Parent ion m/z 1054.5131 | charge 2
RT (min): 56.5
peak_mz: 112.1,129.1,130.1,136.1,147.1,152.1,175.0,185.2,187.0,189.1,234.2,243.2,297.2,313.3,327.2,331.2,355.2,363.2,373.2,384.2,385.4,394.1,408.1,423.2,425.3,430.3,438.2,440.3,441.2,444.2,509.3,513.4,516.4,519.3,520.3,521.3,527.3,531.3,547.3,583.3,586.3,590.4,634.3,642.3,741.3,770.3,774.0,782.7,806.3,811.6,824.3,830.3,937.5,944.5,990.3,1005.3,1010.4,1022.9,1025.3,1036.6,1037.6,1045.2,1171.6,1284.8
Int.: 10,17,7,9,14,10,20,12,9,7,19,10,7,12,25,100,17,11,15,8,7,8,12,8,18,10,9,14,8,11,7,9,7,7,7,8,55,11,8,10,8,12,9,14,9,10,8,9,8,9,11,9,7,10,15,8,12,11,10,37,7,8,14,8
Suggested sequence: STTTASM[Oxidation]QINLNSTDPVPSK
P(correct): 99%
Precursor mass error: +0.6 ppm
Backbone bonds with an ion: 11 of 19
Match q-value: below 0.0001
Fragment assignments: y3 331.2; y5 527.3; y2 234.2; y1-18 129.1; b4-18 373.2; y11 1171.6; y6 642.3; y1 147.1; a4 363.2; b8 824.3; b6-18 531.3; b5-18 444.2; y4 430.3; y9 944.5; y8 830.3; y12 1284.8; y11(2+) 586.3; a6 521.3; b8-18 806.3; b2 189.1; y5-18 509.3; b9 937.5

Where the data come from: The sample was taken from Salmonella phage SPN3US. Experimental condition: material: cells; medium: M9CA medium with glucose. Enzymatic digestion was performed using trypsin. Instrument of acquisition: Orbitrap Fusion Lumos. MS2 resolution: low (0.5 m/z tolerance).